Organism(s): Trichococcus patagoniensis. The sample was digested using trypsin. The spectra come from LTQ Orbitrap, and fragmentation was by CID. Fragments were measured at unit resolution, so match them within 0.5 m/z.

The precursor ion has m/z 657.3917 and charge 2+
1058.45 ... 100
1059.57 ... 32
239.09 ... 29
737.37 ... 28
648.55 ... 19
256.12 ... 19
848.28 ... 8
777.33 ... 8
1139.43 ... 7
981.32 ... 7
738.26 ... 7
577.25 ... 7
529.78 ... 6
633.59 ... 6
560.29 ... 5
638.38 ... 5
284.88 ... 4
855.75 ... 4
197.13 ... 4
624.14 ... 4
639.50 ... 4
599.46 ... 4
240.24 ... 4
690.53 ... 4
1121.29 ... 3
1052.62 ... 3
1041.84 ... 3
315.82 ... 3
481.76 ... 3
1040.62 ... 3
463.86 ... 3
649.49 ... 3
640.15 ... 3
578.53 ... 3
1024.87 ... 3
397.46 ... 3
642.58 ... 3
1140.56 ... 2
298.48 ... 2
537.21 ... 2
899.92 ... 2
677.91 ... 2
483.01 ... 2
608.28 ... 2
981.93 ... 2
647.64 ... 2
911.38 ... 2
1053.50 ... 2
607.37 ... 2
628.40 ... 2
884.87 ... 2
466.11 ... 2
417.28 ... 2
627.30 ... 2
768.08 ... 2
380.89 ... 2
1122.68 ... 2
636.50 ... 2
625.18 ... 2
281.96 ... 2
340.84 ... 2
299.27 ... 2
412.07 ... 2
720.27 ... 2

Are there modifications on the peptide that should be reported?
None to report.

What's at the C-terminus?
That is arginine (R).

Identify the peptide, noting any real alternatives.
VRPIASLPFASR [99%]

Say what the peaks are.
[(239.09, "b2-NH3"), (256.12, "b2"), (529.78, "y10++"), (537.21, "b5"), (560.29, "y5-NH3"), (577.25, "y5"), (624.14, "b6"), (625.18, "b6 13C"), (648.55, "prec-H2O++"), (737.37, "b7"), (738.26, "b7 13C"), (777.33, "y7"), (848.28, "y8"), (981.32, "b9"), (1040.62, "y10-H2O"), (1052.62, "b10"), (1053.50, "b10 13C"), (1058.45, "y10"), (1059.57, "y10 13C"), (1139.43, "b11"), (1140.56, "b11 13C")]

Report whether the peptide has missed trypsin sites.
Zero.